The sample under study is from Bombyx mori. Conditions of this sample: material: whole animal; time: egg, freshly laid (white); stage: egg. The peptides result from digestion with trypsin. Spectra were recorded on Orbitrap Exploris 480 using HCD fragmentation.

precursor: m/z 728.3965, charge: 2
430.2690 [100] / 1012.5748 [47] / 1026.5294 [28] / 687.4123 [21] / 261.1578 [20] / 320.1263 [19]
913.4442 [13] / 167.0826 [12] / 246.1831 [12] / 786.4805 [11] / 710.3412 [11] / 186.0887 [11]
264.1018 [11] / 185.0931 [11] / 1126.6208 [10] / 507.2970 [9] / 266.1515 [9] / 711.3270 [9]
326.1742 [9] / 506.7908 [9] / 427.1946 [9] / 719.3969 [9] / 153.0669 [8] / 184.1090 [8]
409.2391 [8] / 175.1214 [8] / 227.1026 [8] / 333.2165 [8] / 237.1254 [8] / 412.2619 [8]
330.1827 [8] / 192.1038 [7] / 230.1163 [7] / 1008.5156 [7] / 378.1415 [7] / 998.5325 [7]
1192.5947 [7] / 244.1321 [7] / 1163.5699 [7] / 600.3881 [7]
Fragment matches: no ion series assigned
Interpretation: unidentified
Observed mass: 1454.778 Da